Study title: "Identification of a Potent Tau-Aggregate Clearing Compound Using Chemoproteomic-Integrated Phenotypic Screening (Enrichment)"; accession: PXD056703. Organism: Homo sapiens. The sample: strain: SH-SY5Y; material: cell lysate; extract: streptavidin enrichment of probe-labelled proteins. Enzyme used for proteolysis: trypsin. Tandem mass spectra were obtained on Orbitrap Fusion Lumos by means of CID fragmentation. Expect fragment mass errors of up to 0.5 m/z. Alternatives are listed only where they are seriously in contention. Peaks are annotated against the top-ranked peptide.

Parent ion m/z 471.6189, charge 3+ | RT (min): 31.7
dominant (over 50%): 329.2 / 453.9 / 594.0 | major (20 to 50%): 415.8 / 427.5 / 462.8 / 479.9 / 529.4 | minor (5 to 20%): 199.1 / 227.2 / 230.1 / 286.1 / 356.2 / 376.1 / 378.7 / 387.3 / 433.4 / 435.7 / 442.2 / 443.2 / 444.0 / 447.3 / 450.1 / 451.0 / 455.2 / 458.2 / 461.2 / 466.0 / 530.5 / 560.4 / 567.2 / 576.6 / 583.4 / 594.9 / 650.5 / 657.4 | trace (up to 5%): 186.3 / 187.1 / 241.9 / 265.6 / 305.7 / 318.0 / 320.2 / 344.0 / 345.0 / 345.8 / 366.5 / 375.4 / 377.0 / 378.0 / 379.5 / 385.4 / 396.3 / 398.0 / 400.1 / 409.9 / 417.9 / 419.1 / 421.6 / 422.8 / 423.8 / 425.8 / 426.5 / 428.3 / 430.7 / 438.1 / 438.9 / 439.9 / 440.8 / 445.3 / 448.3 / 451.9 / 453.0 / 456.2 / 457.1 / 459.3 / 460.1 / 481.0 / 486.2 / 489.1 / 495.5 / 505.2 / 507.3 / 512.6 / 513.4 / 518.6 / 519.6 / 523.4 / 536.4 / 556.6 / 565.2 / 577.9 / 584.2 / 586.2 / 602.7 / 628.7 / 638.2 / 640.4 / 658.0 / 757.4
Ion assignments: 376.1 y1 +K[TMT6plex], 415.8 y6^2, 479.9 y7^2 +Q, 529.4 y8^2 +V, 594.0 y9^2 +E, 650.5 y10^2 +L, 227.2 b2 +LL, 356.2 b3 +E, 455.2 b4 +V, 583.4 b5 +Q, 640.4 b6 +G, 442.2 b8^2 +SR, 199.1 a2, 433.4 y2 or b8-H2O^2, 466.0 precursor-H2O^3, 377.0 y1 isotope, 456.2 b4 isotope, 584.2 b5 isotope
Sequences that fit:
#1 LLEVQGSRPGK[TMT6plex] (prob. 99%)
PTMs: a TMT 6/10/11-plex tag on K11
Molecular formula: C59[13C]4H110N17[15N]O18
Share of listed intensity explained: 39%
Bond coverage: 8 of 10
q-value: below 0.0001
Protein: Serine/threonine-protein phosphatase PP1-alpha catalytic subunit (PPP1CA, P62136)
Position in protein: 16-26
Organism: Homo sapiens